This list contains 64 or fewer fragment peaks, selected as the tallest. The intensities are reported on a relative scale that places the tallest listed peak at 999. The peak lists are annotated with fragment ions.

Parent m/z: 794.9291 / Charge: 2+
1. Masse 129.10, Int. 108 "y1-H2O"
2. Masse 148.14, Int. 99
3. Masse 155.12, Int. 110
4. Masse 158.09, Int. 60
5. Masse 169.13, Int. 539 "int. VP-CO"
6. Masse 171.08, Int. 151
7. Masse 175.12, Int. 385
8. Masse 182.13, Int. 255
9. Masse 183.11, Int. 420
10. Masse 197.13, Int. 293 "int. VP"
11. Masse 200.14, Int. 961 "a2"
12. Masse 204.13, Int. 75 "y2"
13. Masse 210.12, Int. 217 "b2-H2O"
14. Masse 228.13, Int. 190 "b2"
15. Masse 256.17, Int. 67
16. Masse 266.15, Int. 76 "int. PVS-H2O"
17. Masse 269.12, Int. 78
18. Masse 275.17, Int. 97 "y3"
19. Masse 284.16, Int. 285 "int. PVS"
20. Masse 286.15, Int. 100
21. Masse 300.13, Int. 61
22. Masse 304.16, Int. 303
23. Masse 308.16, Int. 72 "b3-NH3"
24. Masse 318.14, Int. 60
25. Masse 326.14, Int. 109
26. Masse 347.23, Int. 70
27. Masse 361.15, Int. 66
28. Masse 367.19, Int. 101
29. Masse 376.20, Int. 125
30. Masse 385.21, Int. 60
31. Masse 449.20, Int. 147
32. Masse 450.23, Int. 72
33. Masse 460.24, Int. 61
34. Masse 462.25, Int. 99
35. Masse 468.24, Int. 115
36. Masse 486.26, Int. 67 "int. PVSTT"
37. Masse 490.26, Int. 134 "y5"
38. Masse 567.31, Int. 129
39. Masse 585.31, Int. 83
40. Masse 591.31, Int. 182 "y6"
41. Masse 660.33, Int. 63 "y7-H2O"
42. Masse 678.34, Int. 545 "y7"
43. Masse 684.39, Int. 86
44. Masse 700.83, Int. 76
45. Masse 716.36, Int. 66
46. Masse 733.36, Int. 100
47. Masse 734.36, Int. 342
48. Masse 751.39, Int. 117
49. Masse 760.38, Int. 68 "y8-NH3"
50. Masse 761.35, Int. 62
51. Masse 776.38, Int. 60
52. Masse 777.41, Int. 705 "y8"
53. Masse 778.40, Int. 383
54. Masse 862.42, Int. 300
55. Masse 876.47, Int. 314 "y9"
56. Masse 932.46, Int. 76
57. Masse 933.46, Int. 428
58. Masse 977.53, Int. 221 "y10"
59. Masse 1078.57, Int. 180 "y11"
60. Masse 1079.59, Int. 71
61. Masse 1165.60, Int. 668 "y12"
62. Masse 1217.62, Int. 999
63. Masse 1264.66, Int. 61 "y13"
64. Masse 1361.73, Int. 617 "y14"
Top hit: QVPVSTTVVSTSQAGK (confidence 99%)
Molecular formula: C67H117N19O25
Monoisotopic mass: 1587.8468 Da
Intensity explained: 51%
Bond coverage: 12 of 15
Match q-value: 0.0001
Measured neutral mass: 1587.844 Da

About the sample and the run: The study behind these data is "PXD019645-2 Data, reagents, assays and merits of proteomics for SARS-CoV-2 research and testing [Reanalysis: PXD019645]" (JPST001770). The peptides result from digestion with trypsin. The experiment used Orbitrap Fusion Lumos as its mass spectrometer.